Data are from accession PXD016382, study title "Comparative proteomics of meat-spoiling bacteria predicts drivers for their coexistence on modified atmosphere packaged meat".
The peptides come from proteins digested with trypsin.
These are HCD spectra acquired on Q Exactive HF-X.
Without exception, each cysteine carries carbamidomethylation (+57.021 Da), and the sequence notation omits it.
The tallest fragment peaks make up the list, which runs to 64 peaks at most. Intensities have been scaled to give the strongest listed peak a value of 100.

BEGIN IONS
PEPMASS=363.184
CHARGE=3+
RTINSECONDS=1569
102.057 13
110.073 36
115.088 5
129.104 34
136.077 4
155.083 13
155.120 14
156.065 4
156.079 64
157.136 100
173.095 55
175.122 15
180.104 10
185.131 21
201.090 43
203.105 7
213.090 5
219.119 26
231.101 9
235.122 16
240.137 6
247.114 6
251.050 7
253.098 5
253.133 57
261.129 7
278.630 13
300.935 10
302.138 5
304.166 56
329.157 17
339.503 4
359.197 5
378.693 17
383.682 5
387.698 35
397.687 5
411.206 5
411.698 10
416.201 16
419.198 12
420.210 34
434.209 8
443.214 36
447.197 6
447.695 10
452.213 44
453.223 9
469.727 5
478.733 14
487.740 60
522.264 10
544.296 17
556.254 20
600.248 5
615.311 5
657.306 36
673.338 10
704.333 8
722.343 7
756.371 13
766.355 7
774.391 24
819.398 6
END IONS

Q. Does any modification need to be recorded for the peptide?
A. Yep: oxidation on M3.

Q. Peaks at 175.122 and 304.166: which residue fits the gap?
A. The gap equals 129.044 and corresponds to glutamate (E), which has a residue mass of 129.043.

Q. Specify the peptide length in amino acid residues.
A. Number of residues: 9.

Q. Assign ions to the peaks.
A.
175.122  y1
304.166  y2
419.198  y3
556.254  y4
278.630  y4++
657.306  y5
329.157  y5++
756.371  y6
378.693  y6++
452.213  y7++
339.503  y8+++
185.131  b2
420.210  y7-CH4SO++
766.355  b7-H2O
383.682  b7-H2O++
157.136  a2
102.057  imm. E
110.073  imm. H

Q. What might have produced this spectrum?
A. AIM(ox)VTHDER
P(correct): 99%